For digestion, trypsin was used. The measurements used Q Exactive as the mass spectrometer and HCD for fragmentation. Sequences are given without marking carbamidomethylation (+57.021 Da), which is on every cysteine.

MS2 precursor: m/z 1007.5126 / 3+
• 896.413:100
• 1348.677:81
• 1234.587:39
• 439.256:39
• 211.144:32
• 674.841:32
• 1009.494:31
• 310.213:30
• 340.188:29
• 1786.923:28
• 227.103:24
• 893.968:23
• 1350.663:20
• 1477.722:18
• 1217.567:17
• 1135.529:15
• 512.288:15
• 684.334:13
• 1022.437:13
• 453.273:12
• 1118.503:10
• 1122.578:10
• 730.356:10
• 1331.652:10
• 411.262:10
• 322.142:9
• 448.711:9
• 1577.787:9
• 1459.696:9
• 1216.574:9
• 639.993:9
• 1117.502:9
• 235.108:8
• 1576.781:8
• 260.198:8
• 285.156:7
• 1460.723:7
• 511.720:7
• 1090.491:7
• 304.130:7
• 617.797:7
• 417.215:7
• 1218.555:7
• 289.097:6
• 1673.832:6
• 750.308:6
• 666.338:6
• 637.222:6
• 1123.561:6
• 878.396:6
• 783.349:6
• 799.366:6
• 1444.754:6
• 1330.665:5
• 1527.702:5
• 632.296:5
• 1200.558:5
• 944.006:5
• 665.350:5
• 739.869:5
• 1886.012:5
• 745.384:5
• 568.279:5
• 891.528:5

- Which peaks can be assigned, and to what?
  260.20 y2; 512.29 y4; 684.33 y6; 799.37 y7; 896.41 y8; 448.71 y8++; 1009.49 y9; 1122.58 y10; 1348.68 y12; 674.84 y12++; 1477.72 y13; 1576.78 y14; 1786.92 y16; 893.97 y16++; 1886.01 y17; 235.11 b2; 322.14 b3; 1022.44 b9; 1135.53 b10; 1234.59 b11; 1331.65 b12; 878.40 y8-H2O; 617.80 y11-NH3++; 1330.67 y12-H2O; 666.34 y12-NH3++; 1459.70 y13-H2O; 730.36 y13-H2O++; 304.13 b3-H2O; 417.22 b4-H2O; 1117.50 b10-H2O; 1118.50 b10-NH3; 1216.57 b11-H2O; 1217.57 b11-NH3; 211.14 internal PI; 227.10 internal EP; 285.16 internal NGI; 289.10 internal CQ; 310.21 internal IVP; 340.19 internal PEI; 439.26 internal PIVE; 453.27 internal PEIL; 637.22 internal PDGDHD; 665.35 internal PIVEPE; 1577.79 y14 isotope

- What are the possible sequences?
  YASICQQNGIVPIVEPEILPDGDHDLK
Confidence: 99%
Lower-ranked matches: none

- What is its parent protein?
  Fructose-bisphosphate aldolase C (Aldoc, P05063), residues 174 to 200 (other genes whose proteins hold it: 2).